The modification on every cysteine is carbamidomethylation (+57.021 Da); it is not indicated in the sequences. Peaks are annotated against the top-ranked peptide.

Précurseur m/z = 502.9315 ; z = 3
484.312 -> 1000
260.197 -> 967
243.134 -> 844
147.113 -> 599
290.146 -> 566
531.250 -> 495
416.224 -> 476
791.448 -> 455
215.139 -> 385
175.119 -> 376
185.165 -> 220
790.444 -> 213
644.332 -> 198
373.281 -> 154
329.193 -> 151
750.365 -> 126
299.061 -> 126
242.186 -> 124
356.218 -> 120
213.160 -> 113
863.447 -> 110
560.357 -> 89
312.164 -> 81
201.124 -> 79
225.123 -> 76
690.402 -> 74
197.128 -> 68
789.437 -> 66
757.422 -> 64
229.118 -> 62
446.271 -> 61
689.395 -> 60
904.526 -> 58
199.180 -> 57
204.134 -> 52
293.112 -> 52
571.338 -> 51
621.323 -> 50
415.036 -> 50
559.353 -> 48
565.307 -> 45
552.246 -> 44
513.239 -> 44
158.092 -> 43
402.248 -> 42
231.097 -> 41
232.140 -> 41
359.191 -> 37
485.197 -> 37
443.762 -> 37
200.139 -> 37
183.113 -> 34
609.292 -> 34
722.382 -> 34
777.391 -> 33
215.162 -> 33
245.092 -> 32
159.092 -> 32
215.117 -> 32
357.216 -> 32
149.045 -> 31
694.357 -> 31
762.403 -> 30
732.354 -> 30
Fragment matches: 158.092 y1-NH3, 175.119 y1, 215.117 y2-NH3, 232.140 y2, 312.164 y3-NH3, 329.193 y3, 356.218 int ELL, 359.191 b3, 416.224 y4, 513.239 y5-H2O, 531.250 y5, 621.323 b5, 644.332 y6, 694.357 y12-H2O²⁺, 732.354 b6-H2O, 750.365 b6, 757.422 y7, 863.447 b7
Proposed sequence: TKEVYELLDSPGR - 99%
Theoretical neutral mass: 1505.7726 Da
Error: +0.1 ppm
Intensity explained: 25%
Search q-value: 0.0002

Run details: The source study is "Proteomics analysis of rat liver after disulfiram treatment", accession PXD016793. Organism of origin: Rattus norvegicus. Conditions of this sample: strain: Sprague-Dawley; material: liver; treatment: none (standard diet alone); dose: 0 mg/kg body weight; medium: standard diet; time: 12 weeks. The digesting enzyme was trypsin. Mass spectrometer Q Exactive, fragmentation HCD.